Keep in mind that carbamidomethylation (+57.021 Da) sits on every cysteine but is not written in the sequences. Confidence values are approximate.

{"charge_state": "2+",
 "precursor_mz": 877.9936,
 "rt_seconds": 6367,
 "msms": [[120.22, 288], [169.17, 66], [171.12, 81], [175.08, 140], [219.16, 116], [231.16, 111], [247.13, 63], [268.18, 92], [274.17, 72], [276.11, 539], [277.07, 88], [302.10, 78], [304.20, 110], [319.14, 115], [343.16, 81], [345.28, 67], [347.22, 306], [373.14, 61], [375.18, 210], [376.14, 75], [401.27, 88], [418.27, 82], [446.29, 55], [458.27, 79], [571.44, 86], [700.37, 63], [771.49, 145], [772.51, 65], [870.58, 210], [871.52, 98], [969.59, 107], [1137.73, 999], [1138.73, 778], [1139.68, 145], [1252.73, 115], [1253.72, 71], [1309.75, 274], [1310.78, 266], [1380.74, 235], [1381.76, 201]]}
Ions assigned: 175.08 is y1, 274.17 is y2, 345.28 is y3, 458.27 is y4, 571.44 is y5, 700.37 is y6, 771.49 is y7, 870.58 is y8, 969.59 is y9, 1137.73 is y11, 1252.73 is y12, 1309.75 is y13, 1380.74 is y14, 276.11 is b3, 375.18 is b4, 446.29 is b5, 347.22 is a4, 418.27 is a5, 120.22 is immonium F, 376.14 is b4 M+1, 772.51 is y7 M+1, 871.52 is y8 M+1, 1138.73 is y11 M+1, 1253.72 is y12 M+1, 1310.78 is y13 M+1, 1381.76 is y14 M+1
Shortlist:
1. AGFVAGDPAVVAELLAVR (99%)
Modifications: none; Molecular formula: C80H131N21O23; Precursor error: -0.0 ppm; Bonds covered: 14 of 17; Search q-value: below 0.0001; Protein: Aminotransferase (MSMEG_5121, A0R2I0); Position in protein: 235-252; Protein's organism: Mycolicibacterium smegmatis; Neutral mass: 1753.973 Da; Order not fixed by the main ion series: A1-F3, P8-A9

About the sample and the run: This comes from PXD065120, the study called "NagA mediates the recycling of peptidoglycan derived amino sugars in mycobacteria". Biological source: Mycolicibacterium smegmatis. The sample: material: whole cells; medium: Middlebrook 7H9; time: mid-exponential phase (OD600 0.8); genotype: nagA deletion mutant. Digestion protease: trypsin. Spectra were acquired on Orbitrap Fusion. Fragments were measured at unit resolution, so match them within 0.5 m/z.